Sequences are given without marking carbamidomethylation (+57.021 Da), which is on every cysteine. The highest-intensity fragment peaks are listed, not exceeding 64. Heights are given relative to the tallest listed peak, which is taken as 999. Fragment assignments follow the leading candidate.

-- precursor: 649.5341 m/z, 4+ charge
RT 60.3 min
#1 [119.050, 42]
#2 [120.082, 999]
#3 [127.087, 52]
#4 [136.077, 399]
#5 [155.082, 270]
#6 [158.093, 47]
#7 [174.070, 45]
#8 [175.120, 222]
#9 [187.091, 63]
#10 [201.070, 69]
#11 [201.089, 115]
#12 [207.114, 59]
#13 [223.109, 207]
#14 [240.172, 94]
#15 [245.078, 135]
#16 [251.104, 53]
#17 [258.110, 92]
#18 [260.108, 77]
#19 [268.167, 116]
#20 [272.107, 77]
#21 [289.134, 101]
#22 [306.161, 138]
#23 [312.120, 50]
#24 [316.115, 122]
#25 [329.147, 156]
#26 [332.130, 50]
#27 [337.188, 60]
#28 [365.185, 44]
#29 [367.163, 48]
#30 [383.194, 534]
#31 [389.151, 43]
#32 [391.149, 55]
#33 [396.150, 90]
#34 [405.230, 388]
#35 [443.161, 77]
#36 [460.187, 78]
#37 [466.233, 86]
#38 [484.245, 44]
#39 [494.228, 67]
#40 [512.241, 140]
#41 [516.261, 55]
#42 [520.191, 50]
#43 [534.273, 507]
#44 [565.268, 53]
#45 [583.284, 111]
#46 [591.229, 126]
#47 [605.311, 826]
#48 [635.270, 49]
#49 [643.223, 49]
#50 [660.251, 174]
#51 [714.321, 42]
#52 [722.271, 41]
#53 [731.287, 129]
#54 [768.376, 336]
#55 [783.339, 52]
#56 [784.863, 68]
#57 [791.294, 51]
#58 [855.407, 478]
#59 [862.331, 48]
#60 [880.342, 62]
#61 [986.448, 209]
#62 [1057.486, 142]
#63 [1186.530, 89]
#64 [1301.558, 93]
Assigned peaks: y1 +R 175.12, y2 +M 306.16, y3 +V 405.23, y4 +E 534.27, y5 +A 605.31, y6 +Y 768.38, y7 +S 855.41, y8 +M 986.45, y9 +A 1057.49, y10 +E 1186.53, y11 +D 1301.56, y14++ +PGI 784.86, b3 +MMQ 391.15, b4 +E 520.19, b5 +A 591.23, b6 +M 722.27, b8 +SA 880.34, y1-NH3 158.09, y2-NH3 289.13, y4-H2O 516.26, b2-H2O 245.08, b7-H2O 791.29, b8-H2O 862.33, int. PG-CO 127.09, int. PG 155.08, int. EA 201.09, int. SY-CO 223.11, int. SY 251.10, int. QE 258.11, int. MQ 260.11, int. PGI 268.17, int. DEA 316.12, int. QEA 329.15, int. EAM 332.13, int. PGID 383.19, int. MQE 389.15, int. MQEA 460.19, int. PGIDE 512.24, imm F 120.08, imm Y 136.08
Possible peptides:
1. MMQEAMSAFPGIDEAMSYAEVMR (prob. 99%)
Molecular formula: C109H171N27O36S5
Calculated monoisotopic mass: 2594.0984 Da
Cleavages seen: 17 of 22
Species: Homo sapiens
Neutral mass: 2594.107 Da

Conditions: This sample is of Homo sapiens origin. Digestion protease: trypsin. For these spectra the fragmentation method was HCD.